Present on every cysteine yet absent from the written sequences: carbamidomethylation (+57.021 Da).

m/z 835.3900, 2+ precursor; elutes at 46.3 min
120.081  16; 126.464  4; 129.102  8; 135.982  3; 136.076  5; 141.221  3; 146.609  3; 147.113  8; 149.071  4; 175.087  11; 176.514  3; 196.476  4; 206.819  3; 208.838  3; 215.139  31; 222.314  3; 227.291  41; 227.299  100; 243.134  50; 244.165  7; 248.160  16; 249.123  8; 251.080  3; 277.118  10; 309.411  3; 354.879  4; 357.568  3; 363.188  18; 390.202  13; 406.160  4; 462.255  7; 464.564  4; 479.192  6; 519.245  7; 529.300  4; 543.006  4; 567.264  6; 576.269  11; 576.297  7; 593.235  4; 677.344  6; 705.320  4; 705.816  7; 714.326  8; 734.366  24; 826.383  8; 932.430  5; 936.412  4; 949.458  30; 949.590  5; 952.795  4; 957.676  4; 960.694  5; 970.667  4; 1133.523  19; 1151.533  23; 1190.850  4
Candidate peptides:
1. IEFEW[Oxidation]NTGTNVDTK (confidence 90%)
Modifications: oxidation on W5 | Molecular formula: C73H108N18O27 | Precursor error: +1.4 ppm | Intensity explained: 60% | Bonds covered: 11 of 13 | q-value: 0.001 | Protein's organism: Homo sapiens | Measured neutral mass: 1668.765 Da | Order not shown by the fragments: I1-E2, N6-T7
Interpreted peaks:
120.081: immonium F
129.102: y1-H2O
147.113: y1
215.139: a2
243.134: b2
248.160: y2
249.123: EF-CO internal
277.118: EF internal
363.188: y3
390.202: b3
406.160: EFE internal
462.255: y4
479.192: FEW[Oxidation] internal
519.245: b4
567.264: y10-H2O^2
576.269: y10^2
576.297: y5
593.235: FEW[Oxidation]N internal
677.344: y6
705.320: y12-H2O^2
705.816: y12-NH3^2
714.326: y12^2
734.366: y7
826.383: precursor-H2O^2
932.430: y9-NH3
936.412: b7
949.458: y9
1133.523: y10-H2O
1151.533: y10

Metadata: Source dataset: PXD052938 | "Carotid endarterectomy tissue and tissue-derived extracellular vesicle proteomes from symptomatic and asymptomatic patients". The sample material stems from Homo sapiens. Digest: trypsin. MS/MS on Orbitrap Exploris 480, fragmentation by HCD.